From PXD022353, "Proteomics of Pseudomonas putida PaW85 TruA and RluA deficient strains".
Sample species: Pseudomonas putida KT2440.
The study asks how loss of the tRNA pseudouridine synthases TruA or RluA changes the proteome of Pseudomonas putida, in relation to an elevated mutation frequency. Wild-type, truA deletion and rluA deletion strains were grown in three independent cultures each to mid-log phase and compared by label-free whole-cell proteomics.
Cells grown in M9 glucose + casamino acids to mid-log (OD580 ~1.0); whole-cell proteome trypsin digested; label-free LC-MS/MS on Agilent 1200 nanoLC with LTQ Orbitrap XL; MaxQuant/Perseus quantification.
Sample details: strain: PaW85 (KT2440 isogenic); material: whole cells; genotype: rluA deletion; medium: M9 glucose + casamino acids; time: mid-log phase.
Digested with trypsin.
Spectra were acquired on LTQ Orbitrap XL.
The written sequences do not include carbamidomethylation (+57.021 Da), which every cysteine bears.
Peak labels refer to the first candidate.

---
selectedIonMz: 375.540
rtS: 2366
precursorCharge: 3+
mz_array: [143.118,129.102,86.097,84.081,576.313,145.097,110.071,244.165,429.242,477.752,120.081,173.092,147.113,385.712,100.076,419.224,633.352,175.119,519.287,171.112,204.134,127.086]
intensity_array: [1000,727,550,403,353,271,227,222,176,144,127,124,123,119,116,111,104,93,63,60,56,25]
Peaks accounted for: 147.113 y1, 204.134 y2, 419.224 y4, 633.352 y6, 385.712 y7++, 477.752 y9++, 171.112 b2, 129.102 y1-H2O, 143.118 a2, 84.081 imm K-NH3, 86.097 imm L/I, 110.071 imm H
Proposed sequence: GIPSHTISQGK
Assignment confidence: high, 99%
Competing matches: none
Molecular formula: C48H81N15O16
Calculated mass: 1123.5986 Da
Backbone bonds with an ion: 6 of 10
Protein match: D-hydantoinase/dihydropyrimidinase (pydB, A0A140FWK2)
Species: Pseudomonas putida
Observed mass: 1123.598 Da
Order not fixed by the main ion series: G1-I2, P3-S4, T6-I7, S8-Q9